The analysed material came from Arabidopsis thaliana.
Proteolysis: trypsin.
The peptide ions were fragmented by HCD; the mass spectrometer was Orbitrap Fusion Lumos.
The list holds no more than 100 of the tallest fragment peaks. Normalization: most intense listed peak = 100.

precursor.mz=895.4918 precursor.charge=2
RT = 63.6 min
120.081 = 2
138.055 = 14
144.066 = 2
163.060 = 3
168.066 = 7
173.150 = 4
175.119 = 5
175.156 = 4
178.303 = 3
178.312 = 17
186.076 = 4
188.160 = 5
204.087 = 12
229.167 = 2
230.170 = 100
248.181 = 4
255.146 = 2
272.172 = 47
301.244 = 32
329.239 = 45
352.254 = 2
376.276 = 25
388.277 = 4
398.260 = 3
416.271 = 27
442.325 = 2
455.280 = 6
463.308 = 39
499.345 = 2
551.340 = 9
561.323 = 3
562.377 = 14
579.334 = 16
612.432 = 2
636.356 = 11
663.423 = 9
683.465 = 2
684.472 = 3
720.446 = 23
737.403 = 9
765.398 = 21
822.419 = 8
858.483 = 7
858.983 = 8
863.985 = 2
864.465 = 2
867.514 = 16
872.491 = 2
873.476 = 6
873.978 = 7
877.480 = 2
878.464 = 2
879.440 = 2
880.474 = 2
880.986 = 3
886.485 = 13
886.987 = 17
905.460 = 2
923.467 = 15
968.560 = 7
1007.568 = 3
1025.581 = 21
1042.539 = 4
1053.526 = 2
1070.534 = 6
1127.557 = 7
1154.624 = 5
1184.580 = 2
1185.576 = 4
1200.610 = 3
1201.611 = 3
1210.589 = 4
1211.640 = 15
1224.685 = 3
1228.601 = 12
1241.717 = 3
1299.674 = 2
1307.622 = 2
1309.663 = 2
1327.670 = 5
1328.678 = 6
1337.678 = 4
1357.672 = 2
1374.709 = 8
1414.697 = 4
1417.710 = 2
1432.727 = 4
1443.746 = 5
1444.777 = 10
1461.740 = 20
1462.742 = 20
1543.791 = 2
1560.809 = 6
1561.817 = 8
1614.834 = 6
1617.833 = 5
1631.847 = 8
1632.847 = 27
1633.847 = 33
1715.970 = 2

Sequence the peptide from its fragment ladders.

A precursor at m/z 895.4918 with charge 2+ means a neutral mass of 1788.969 Da.

Reading from the C-terminal end, the y series starts at water plus a proton (19.018):
y1 376.276: +357.258 = K(+229.16)
y2 463.308: +87.032 = S
y3 562.377: +99.069 = V
y4 663.423: +101.046 = T
y5 720.446: +57.023 = G
y6 867.514: +147.068 = F
y7 968.560: +101.046 = T
y8 1025.581: +57.021 = G
y9 1154.624: +129.043 = E
y10 1211.640: +57.016 = G
y11 1374.709: +163.069 = Y
y12 1461.740: +87.031 = S
Last y ion to whole peptide (MH+): 328.24 = V with the terminal +229.16

With a proton (1.007) as the starting point, the b ladder from the N-terminus reads:
b1 329.239: +328.232 = V with the terminal +229.16
b2 416.271: +87.032 = S
b3 579.334: +163.063 = Y
b4 636.356: +57.022 = G
b5 765.398: +129.042 = E
b6 822.419: +57.021 = G
b7 923.467: +101.048 = T
b8 1070.534: +147.067 = F
b9 1127.557: +57.023 = G
b10 1228.601: +101.044 = T
b11 1327.670: +99.069 = V
b12 1414.697: +87.027 = S
End of the b ladder to MH+ - H2O: 357.27 = K(+229.16)

With a calculated mass of 1788.966 Da, (tmt)-VSYGEGTFGTVSK(tmt) is the matched peptide.

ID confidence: 99%
What each peak is: 230.170 is tag ion, 329.239 is b1, 463.308 is y2, 301.244 is a1, 416.271 is b2, 376.276 is y1, 720.446 is y5, 1025.581 is y8, 765.398 is b5, 1462.742 is y12 M+1, 1461.740 is y12, 886.987 is precursor-H2O(2+) M+1, 867.514 is y6, 579.334 is b3, 1211.640 is y10, 923.467 is b7, 562.377 is y3, 886.485 is precursor-H2O(2+), 1228.601 is b10, 636.356 is b4, 551.340 is a3, 737.403 is a5, 663.423 is y4, 822.419 is b6, 1374.709 is y11, 968.560 is y7, 1127.557 is b9, 1070.534 is b8, 1328.678 is b11 M+1, 1154.624 is y9, 1327.670 is b11, 1414.697 is b12, 1042.539 is a8, 388.277 is a2, 1210.589 is b10-H2O, 1007.568 is y8-H2O, 1201.611 is a10 M+1, 561.323 is b3-H2O, 1200.610 is a10, 398.260 is b2-H2O, 1299.674 is a11, 120.081 is F immonium, 1309.663 is b11-H2O, 905.460 is b7-H2O, 1357.672 is y11-NH3